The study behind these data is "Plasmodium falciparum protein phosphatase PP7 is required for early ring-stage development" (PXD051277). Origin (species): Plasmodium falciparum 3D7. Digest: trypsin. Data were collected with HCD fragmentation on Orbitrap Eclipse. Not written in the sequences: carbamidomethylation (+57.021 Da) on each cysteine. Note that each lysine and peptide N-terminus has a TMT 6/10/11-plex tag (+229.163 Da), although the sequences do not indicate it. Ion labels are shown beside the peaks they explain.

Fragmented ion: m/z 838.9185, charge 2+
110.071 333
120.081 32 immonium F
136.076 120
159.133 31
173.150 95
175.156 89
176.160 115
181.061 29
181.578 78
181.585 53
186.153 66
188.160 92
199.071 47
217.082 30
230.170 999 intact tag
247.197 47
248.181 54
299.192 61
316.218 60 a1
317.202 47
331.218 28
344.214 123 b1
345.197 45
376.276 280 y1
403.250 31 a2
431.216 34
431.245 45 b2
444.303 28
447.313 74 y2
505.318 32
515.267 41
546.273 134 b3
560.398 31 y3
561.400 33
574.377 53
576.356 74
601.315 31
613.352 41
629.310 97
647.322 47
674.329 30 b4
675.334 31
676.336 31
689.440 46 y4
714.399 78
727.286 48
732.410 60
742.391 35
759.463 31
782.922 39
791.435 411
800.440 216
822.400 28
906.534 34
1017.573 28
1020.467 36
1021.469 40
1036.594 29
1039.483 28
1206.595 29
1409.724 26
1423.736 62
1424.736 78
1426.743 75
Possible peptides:
* NSDQFS[Phospho]ELAK [0.99]
Modifications: phosphorylation on S6
Molecular formula: C64[13C]8H116N15[15N]2O26P
Monoisotopic mass: 1675.8224 Da
Protein match: Protein phosphatase PPM6, putative (PF3D7_1309200, Q8IEM2)
Protein's organism: Plasmodium falciparum
Observed mass: 1675.822 Da
Order taken from the database: F5-S6